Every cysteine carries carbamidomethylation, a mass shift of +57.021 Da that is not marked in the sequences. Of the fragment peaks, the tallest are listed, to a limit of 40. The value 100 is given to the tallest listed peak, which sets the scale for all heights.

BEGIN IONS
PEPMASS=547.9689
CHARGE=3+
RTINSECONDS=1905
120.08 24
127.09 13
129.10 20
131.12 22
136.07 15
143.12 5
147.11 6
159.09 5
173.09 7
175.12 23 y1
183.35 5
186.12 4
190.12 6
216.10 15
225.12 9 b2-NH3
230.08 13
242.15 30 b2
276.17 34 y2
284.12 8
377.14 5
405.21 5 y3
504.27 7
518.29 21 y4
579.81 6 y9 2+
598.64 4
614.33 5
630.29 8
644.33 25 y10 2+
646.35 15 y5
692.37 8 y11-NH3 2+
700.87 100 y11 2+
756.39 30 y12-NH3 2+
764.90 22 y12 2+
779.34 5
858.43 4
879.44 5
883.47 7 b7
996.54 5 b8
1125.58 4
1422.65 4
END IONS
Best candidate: LQLERQN(deam)LQLETR, likely, 75%; LQLERQ(deam)NLQLETR, unlikely, 25%
Too few site-determining ions to place the modification firmly.
Species: Homo sapiens

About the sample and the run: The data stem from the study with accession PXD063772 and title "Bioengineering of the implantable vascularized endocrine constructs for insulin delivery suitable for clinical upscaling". The material is from Homo sapiens. Proteolytic enzyme: trypsin. These spectra were measured on Q Exactive.